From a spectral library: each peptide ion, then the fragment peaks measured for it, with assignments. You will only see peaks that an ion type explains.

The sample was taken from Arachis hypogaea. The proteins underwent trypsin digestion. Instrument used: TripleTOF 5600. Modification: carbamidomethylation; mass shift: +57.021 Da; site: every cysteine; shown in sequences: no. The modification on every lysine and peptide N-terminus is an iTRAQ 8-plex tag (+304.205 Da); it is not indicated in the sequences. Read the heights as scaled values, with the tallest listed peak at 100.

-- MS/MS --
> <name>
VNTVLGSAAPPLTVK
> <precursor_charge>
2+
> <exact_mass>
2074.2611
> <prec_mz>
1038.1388
peak_mz, RelativeIntensity %, assignment
305.213, 3, cleaved tag
404.282, 8, b1
451.316, 8, y1
518.325, 3, b2
601.359, 1, b3-H2O
619.368, 5, b3
651.438, 3, y3
718.439, 6, b4
831.530, 7, b5
861.571, 1, y5
888.553, 2, b6
958.622, 19, y6
975.573, 2, b7
1028.609, 1, b8-H2O
1029.132, 2, p-H2O++
1029.613, 2, p-NH3++
1029.646, 4, y7
1046.616, 2, b8
1117.656, 17, b9
1244.736, 4, y10
1357.856, 3, y11
2075.268, 100, p
Assignment confidence: confident, 99%

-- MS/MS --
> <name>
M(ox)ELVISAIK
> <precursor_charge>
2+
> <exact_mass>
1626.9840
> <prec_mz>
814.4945
peak_mz, RelativeIntensity %, assignment
225.122, 16, EL-H2O internal
243.135, 7, EL internal
451.319, 75, y1
452.251, 67, b1
581.287, 100, b2
666.388, 6, a3
694.379, 73, b3
722.475, 78, y4
793.442, 33, b4
817.533, 6, y5-H2O
835.556, 57, y5
906.519, 7, b5
934.616, 21, y6
Assignment confidence: confident, 99%

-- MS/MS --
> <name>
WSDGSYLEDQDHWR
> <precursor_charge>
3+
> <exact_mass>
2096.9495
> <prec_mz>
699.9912
peak_mz, RelativeIntensity %, assignment
110.071, 34, imm. H
136.075, 100, imm. Y
159.092, 40, imm. W
175.119, 31, y1
203.069, 8, SD internal
225.100, 8, DH-CO internal
253.095, 10, DH internal
296.152, 9, HW-CO internal
305.211, 17, cleaved tag
324.146, 12, HW internal
344.176, 9, y2-NH3
361.200, 28, y2
463.293, 13, a1
481.233, 10, y3-NH3
491.295, 28, b1
498.259, 88, y3
613.293, 11, y4
693.357, 26, b3
724.317, 16, y5-NH3
741.340, 35, y5
750.378, 16, b4
819.393, 40, b5-H2O
837.401, 29, b5
838.354, 7, y6-H2O
856.353, 11, y6
968.395, 9, y7-NH3
972.478, 9, a6
982.475, 7, b6-H2O
985.428, 37, y7
1000.468, 25, b6
1098.515, 23, y8
Assignment confidence: confident, 99%